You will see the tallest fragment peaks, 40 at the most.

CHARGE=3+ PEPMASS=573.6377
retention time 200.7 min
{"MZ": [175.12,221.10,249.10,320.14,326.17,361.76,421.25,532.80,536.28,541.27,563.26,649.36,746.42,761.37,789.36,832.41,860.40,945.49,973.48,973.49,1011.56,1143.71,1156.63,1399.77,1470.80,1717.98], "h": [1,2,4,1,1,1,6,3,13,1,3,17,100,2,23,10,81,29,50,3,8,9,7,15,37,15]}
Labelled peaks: 175.12 is y1, 221.10 is a2, 249.10 is b2, 320.14 is b3, 326.17 is int(PLD), 421.25 is y3, 536.28 is y4, 563.26 is b5, 649.36 is y5, 746.42 is y6, 761.37 is a7, 789.36 is b7, 832.41 is a8, 860.40 is b8, 945.49 is a9, 973.49 is b9, 1156.63 is y10, 1399.77 is y12, 1470.80 is y13
Match: (-17.03)-QHASRPEALPLDFVR [99%]
Modified residues: cyclisation to pyroglutamate on the N-terminus
Theoretical neutral mass: 1717.8900 Da
Bonds covered: 10 of 14
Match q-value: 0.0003
Precursor neutral mass: 1717.891 Da

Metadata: Taxonomy: Physcomitrium patens. Proteins were digested with trypsin. Measured on LTQ Orbitrap Velos.